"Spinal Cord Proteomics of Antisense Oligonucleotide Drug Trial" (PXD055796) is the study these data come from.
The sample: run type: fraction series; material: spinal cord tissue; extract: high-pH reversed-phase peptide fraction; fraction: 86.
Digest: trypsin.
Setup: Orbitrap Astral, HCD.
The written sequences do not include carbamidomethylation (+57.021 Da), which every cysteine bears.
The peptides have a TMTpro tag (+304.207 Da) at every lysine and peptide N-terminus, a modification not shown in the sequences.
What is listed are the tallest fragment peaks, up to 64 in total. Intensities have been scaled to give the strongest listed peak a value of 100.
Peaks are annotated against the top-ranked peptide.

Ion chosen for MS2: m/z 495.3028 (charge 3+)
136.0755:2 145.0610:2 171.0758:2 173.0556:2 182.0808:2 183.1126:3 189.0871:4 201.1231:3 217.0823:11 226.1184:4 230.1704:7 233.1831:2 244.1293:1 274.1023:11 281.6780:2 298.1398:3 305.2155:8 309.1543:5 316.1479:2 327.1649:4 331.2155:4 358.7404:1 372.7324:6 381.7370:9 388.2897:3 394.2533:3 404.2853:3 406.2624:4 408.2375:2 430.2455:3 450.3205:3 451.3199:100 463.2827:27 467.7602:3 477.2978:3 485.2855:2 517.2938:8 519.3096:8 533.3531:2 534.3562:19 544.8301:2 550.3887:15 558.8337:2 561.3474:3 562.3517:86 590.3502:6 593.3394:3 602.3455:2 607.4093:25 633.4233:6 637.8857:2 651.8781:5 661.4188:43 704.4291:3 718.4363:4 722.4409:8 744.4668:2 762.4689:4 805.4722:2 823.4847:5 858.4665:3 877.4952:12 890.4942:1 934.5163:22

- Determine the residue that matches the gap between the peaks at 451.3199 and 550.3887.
  A gap of 99.0688 fits valine (V), residue mass 99.0684.

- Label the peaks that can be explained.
  451.3199 -> y(1) | 550.3887 -> y(2) | 607.4093 -> y(3) | 722.4409 -> y(4) | 823.4847 -> y(5) | 406.2624 -> b(1) | 463.2827 -> b(2) | 562.3517 -> b(3) | 661.4188 -> b(4) | 762.4689 -> b(5) | 877.4952 -> b(6) | 934.5163 -> b(7) | 704.4291 -> y(4)-H2O | 805.4722 -> y(5)-H2O | 534.3562 -> a(3) | 633.4233 -> a(4) | 145.0610 -> internal-DG-CO | 173.0556 -> internal-DG | 183.1126 -> internal-VT-H2O | 189.0871 -> internal-TD-CO | 201.1231 -> internal-VT | 217.0823 -> internal-TD | 274.1023 -> internal-TDG | 298.1398 -> internal-VTD-H2O | 316.1479 -> internal-VTD | 305.2155 -> tag ion

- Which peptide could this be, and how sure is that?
  TGVVTDGVK
Conf.: confident, 99%

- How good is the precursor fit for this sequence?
  m/z (calc) = 495.3040; error = -2.5 ppm.

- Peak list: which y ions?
  y1, y2, y3, y4 and y5.

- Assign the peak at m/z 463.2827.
  The peak at m/z 463.2827 is assigned to b(2), which represents the first 2 residues (TG), charge 1+.